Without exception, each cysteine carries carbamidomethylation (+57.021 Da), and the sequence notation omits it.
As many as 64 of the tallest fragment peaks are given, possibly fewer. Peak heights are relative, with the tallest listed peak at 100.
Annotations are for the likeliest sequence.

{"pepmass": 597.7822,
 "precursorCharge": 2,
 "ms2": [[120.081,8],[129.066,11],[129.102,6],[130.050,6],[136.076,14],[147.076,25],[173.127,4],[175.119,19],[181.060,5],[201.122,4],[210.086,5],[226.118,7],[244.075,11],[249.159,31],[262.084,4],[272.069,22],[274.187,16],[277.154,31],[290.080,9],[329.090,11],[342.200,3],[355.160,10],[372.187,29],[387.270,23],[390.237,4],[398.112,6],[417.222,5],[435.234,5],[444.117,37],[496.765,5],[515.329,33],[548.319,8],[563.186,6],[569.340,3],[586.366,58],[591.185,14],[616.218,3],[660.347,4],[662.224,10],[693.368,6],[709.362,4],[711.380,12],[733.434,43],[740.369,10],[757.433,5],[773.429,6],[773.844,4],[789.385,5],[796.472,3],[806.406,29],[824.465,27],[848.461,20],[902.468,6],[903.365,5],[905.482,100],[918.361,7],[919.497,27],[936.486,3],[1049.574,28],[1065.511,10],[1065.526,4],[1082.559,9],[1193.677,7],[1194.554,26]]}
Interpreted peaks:
  175.119 y1 +R
  274.187 y2 +V
  387.270 y3 +L
  515.329 y4 +Q
  586.366 y5 +A
  733.434 y6 +F
  848.461 y7 +D
  905.482 y8 +G
  1065.511 y9 +C
  290.080 b2 +EC
  569.340 y5-NH3
  272.069 b2-H2O
  329.090 b3-H2O
  444.117 b4-H2O
  591.185 b5-H2O
  662.224 b6-H2O
  903.365 b8-H2O
  262.084 a2
  1194.554 precursor
  120.081 immonium F
Top candidate: ECGDFAQLVR
Probability correct: 0.99
Precursor error: -0.1 ppm
Matched intensity: 51%
Backbone bonds with an ion: 9 of 9
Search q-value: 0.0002
Precursor neutral mass: 1193.550 Da

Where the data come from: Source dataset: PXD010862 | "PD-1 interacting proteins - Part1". The sample derives from Mus musculus. Short-term expanded CD4+ T cells were lysed in n-dodecyl-β-maltoside buffer. Affinity purification was on Strep-Tactin beads with D-biotin elution, then tryptic digestion. Analysis was on an Orbitrap Fusion Lumos using DDA HCD for the spectral library and SWATH-MS for quantification. Experimental condition: material: CD4+ effector T cells; extract: Strep-Tactin affinity purification of PD-1 complexes. Enzymatic digestion was performed using trypsin. Run on Orbitrap Fusion Lumos. Note that fragments of known charge are reported as if singly charged.